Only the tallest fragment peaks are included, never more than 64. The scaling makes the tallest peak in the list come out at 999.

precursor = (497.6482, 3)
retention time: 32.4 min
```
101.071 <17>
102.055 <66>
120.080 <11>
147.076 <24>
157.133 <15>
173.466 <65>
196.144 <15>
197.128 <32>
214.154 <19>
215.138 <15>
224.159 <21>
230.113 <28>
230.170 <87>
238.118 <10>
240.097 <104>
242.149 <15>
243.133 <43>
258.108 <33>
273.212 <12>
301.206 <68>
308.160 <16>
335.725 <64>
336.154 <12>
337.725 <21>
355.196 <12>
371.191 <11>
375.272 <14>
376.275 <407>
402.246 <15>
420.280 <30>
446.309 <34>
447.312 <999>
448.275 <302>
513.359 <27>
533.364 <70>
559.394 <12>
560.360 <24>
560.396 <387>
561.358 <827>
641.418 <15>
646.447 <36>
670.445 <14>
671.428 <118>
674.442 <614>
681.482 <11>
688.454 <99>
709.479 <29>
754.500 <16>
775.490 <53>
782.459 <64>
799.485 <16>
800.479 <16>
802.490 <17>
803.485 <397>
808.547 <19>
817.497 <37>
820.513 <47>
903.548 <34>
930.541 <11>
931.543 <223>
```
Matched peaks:
Q immonium	101.07
E immonium	102.06
F immonium	120.08
internal QL-CO	214.15
internal LE-CO	215.14
y2^2	224.16
internal EQ-CO	230.11
cleaved tag	230.17
internal EQ-H2O	240.10
internal QL	242.15
internal LE	243.13
internal EQ	258.11
a1	273.21
b1	301.21
internal LEQ	371.19
y1	376.28
a2	420.28
y2	447.31
b2	448.28
a3	533.36
y3	560.40
b3	561.36
a4	646.45
y4-H2O	670.45
y4-NH3	671.43
b4	674.44
y4	688.45
a5	775.49
y5-H2O	799.49
b5	803.49
y5	817.50
a6	903.55
b6	931.54
Suggested sequence: (tmt)-AFLLEQLAK(tmt) - confident
Mods: a TMT 6/10/11-plex tag on the N-terminus and a TMT 6/10/11-plex tag on K9 | Molecular formula: C65[13C]8H121N13[15N]2O17 | Calculated mass: 1489.9274 Da | Precursor error: -3.1 ppm | Explained intensity: 89% | Bond coverage: 8 of 8 | From protein: HMG box domain-containing protein (CTHT_0026170, G0S6B6) | Location: 57-65 | Order taken from the database: none

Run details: The sample is from Thermochaetoides thermophila. The sample: strain: CGMCC 3.17990; material: mycelium; medium: CCM medium; time: 3 days growth; temperature: 30, 50 and 55 °C mixed in one TMT set; fraction: 4. Digestion: trypsin. Acquisition: HCD on Q Exactive Plus.